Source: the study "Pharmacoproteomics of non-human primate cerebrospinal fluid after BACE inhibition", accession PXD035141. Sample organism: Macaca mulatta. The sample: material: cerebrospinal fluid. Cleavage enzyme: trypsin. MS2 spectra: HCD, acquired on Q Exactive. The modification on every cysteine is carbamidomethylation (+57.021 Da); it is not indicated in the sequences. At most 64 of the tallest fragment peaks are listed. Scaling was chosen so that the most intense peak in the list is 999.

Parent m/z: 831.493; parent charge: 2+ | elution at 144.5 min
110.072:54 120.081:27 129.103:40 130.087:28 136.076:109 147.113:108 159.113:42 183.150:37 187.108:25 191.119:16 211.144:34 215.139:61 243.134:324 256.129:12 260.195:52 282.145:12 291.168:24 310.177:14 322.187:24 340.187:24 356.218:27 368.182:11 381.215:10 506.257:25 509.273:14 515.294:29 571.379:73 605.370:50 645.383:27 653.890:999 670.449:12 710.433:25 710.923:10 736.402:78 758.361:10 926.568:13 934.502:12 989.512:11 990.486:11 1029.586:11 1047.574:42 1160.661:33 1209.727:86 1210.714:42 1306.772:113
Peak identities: 653.890 -> y(12)++, 243.134 -> b(2), 1306.772 -> y(12), 147.113 -> y(1), 1209.727 -> y(11), 571.379 -> y(5), 215.139 -> a(2), 260.195 -> y(2), 159.113 -> internal SV-CO, 129.103 -> y(1)-H2O, 183.150 -> internal IP-CO, 211.144 -> internal IP, 130.087 -> y(1)-NH3, 645.383 -> y(12)-NH3++, 356.218 -> b(3), 710.433 -> y(13)++, 187.108 -> internal SV, 340.187 -> internal EIP, 509.273 -> internal PPSVQ, 926.568 -> y(8), 282.145 -> internal PPS, 670.449 -> y(6), 381.215 -> internal PPSV
Top candidate: IEIPPSVQQVPTIIK
Estimated probability: 0.99
Alternatives: none close
Chemical formula: C77H132N18O22
Protein: Neural cell adhesion molecule L1-like protein (CHL1, H9FNY9)
Neutral mass: 1660.971 Da
Stretches of unproven order: I1-E2, P5-V7, P11-I13